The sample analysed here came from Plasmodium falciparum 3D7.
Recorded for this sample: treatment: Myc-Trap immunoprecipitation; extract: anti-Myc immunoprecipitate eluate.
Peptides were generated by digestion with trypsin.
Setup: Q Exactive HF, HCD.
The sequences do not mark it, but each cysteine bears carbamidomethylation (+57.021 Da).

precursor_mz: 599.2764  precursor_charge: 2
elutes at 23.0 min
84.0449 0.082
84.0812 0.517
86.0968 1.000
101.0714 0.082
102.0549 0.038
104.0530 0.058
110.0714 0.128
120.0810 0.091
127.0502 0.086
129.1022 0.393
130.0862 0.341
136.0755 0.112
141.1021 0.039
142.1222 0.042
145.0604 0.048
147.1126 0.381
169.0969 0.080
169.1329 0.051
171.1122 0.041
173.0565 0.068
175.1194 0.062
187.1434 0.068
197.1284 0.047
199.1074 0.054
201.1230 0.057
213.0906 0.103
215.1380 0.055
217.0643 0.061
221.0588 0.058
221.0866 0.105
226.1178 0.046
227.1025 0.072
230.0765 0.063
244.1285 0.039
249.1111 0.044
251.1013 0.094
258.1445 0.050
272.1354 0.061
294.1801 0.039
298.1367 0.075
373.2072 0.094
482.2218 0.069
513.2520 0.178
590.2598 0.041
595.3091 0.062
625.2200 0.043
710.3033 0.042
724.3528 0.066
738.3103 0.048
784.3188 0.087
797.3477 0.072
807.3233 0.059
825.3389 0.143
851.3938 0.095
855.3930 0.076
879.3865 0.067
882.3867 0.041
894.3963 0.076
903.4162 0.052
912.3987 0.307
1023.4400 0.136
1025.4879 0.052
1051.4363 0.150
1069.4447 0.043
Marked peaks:
mz,ion
84.0449,Imm-E-H2O
84.0812,Imm-K-NH3
86.0968,Imm-L/I
102.0549,Imm-E
104.0530,Imm-M
129.1022,y1-H2O
130.0862,y1-NH3
145.0604,a2
147.1126,y1
171.1122,int. LG
173.0565,b2
199.1074,int. PE-CO
201.1230,int. IS
227.1025,int. PE
258.1445,a3
373.2072,y3
513.2520,y9(2+)
590.2598,prec-H2O(2+)
625.2200,b6
724.3528,y6
738.3103,b7
797.3477,a8
807.3233,b8-H2O
825.3389,b8
855.3930,y7
894.3963,y8-H2O
912.3987,y8
1023.4400,a10
1025.4879,y9
1051.4363,b10
Proposed peptide: GDLGMEISPEK with a sodium ion in place of a proton (+21.982 Da) (unlocalised) [probable, 90%]
Source protein: Pyruvate kinase (PF3D7_0626800, C6KTA4)
Residues: 280-290
Species: Plasmodium falciparum